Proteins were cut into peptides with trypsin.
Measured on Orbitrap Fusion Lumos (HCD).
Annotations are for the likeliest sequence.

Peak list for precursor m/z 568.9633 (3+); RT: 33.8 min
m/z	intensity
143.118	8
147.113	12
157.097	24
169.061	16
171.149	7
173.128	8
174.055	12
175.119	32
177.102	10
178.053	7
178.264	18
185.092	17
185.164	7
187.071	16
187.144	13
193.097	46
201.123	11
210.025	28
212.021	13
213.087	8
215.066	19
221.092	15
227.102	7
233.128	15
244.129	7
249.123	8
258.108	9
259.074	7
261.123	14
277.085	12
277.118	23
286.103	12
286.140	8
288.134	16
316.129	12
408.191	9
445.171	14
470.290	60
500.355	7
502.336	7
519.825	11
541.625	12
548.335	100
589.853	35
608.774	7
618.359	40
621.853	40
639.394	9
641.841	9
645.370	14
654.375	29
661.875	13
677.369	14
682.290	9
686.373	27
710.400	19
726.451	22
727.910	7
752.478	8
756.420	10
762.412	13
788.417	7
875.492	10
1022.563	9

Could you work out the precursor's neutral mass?
Mass (neutral) 1703.868 Da, computed as (m/z − 1.00728) × 3.

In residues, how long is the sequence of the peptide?
Peptide length = 15 residues.

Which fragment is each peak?
169.06 -> b2-H2O | 175.12 -> y1 | 187.07 -> b2 | 316.13 -> b3-H2O | 445.17 -> b4-H2O | 470.29 -> y8(2+) | 500.36 -> y4 | 519.83 -> y9(2+) | 548.34 -> y10(2+) | 589.85 -> y11-CH4SO(2+) | 621.85 -> y11(2+) | 654.38 -> y12-CH4SO(2+) | 677.37 -> y12-H2O(2+) | 686.37 -> y12(2+) | 726.45 -> y6 | 756.42 -> y14-CH4SO(2+) | 788.42 -> y14(2+)

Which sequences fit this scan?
{"EGFEM(ox)GVGRPEVIIR": "99%"}